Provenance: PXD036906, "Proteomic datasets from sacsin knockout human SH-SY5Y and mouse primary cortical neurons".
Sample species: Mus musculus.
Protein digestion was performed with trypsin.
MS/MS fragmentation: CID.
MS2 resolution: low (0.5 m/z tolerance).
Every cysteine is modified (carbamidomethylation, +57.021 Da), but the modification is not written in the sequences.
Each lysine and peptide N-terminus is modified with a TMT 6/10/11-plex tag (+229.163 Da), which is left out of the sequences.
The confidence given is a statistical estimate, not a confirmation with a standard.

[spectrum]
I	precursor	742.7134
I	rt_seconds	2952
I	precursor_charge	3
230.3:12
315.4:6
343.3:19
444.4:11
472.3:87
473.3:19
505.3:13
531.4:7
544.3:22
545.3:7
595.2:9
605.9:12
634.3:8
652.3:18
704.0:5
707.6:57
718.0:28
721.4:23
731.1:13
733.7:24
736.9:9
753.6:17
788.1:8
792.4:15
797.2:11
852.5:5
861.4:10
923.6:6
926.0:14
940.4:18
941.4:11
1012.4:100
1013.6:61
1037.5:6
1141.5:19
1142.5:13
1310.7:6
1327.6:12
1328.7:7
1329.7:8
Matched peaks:
- 505.3: y2 +EK
- 634.3: y3 +E
- 721.4: y4 +S
- 792.4: y5 +A
- 923.6: y6 +M
- 1037.5: y7 +N
- 531.4: b7^2+
- 595.2: b8^2+ +Q
- 652.3: b9^2+ +N
- 718.0: b10^2+ +M
- 753.6: b11^2+ +A
- 797.2: b12^2+ +S
- 861.4: b13^2+ +E
- 926.0: b14^2+ +E
- 788.1: b12-18^2+
- 852.5: b13-18^2+
- 736.9: p-18^3+
Peptide call: EHHLSEVQNMASEEK
P(correct): 0.99
Modified residues: only the fixed ones
Mass error: +1.4 ppm
Matched intensity: 27%
Bonds covered: 8 of 14
Protein match: Isocitrate dehydrogenase [NAD] subunit, mitochondrial (Idh3b, Q91VA7)
Taxon: Mus musculus
Precursor neutral mass: 2225.118 Da
Residues the ladder does not order: E1-V7